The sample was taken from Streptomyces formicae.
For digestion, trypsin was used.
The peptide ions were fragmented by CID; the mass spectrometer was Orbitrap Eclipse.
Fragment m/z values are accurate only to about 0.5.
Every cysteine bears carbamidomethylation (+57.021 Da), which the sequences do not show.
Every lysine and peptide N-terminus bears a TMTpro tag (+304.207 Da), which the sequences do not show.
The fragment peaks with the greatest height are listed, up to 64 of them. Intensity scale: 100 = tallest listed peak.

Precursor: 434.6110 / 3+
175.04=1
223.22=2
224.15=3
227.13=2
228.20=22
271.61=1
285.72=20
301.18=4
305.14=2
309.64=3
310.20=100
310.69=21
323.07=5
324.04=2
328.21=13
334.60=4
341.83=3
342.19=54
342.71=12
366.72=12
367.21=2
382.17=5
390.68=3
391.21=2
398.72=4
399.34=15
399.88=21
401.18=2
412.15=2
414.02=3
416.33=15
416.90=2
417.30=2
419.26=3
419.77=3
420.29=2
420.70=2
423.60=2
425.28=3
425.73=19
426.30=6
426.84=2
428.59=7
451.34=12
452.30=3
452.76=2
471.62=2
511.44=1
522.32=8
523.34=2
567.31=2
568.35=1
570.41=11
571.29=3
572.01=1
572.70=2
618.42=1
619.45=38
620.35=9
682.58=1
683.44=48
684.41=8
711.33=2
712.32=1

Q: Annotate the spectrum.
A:
285.72,b3++
310.20,y3++
342.19,b4++
366.72,y4++
426.30,b6++
451.34,y1
452.30,y1 isotope
522.32,y2
523.34,y2 isotope
570.41,b3
571.29,b3 isotope
619.45,y3
620.35,y3 isotope
683.44,b4
684.41,b4 isotope

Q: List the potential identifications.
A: HGALPAK, secure, 98%

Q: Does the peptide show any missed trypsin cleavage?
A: It has none.

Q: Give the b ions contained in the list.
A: b3, b4 and b6.

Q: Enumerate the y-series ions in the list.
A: y1, y2, y3 and y4.

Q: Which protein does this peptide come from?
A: Uncharacterized protein (KY5_3497c, A0A291QAL7), residues 253 to 259.